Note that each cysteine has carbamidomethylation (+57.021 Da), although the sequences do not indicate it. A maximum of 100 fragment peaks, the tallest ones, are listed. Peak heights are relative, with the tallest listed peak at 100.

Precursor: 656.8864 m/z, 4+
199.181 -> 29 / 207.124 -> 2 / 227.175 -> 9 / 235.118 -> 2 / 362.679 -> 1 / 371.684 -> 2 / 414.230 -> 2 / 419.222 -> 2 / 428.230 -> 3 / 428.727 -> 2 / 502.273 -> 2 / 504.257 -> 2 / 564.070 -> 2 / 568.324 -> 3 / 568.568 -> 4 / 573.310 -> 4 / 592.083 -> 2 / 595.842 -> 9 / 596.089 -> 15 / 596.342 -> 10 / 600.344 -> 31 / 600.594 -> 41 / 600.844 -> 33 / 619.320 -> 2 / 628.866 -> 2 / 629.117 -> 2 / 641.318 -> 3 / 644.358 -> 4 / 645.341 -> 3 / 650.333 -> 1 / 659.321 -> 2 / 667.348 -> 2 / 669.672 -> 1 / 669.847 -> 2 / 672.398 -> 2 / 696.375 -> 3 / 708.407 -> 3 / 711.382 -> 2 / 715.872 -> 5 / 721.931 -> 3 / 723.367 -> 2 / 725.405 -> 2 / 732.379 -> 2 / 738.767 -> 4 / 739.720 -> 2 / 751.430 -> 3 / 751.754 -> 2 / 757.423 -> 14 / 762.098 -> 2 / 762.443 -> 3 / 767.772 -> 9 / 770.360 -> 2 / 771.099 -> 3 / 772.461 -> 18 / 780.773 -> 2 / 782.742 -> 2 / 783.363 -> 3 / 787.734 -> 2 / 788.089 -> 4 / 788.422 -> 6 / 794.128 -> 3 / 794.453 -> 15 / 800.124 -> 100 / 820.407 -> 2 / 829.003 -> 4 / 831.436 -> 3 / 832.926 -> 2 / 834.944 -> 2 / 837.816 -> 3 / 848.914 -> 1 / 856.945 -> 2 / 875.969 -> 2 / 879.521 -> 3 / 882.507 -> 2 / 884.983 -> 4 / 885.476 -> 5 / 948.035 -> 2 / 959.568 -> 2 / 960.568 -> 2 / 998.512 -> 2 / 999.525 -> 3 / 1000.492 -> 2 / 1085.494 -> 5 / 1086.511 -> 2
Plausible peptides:
1. LLPSYRHTITVSCLRAIRVLQK, probability 90%
Elemental formula: C117H202N36O30S
Precursor error: +2.2 ppm
Explained intensity: 58%
Backbone bonds with an ion: 9 of 21
Species: Homo sapiens
Observed mass: 2623.516 Da
Order not fixed by the main ion series: Y5-H7, S12-K22
Interpreted peaks: a2 at 199.181; b2 at 227.175; internal-PSYR at 504.257; y20 4+ at 600.344; y20 4+ M+1 at 600.594; y20 4+ M+2 at 600.844; internal-PSYRH at 641.318; y11 2+ at 672.398; y12 2+ at 721.931; y18 3+ at 738.767; y19 3+ at 767.772; y13 2+ at 772.461; y20 3+ at 800.124; y14 2+ at 829.003; y21 3+ at 837.816; y15 2+ at 879.521

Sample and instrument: The sample under study is from Homo sapiens. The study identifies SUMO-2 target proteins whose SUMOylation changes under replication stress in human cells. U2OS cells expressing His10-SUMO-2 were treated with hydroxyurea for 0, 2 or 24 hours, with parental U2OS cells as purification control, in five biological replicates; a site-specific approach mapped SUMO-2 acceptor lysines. Experimental condition: strain: U2OS; treatment: hydroxyurea; time: 24 h; extract: His10-SUMO-2 conjugate purification (denaturing). Proteolysis: trypsin. Fragmentation was done with HCD.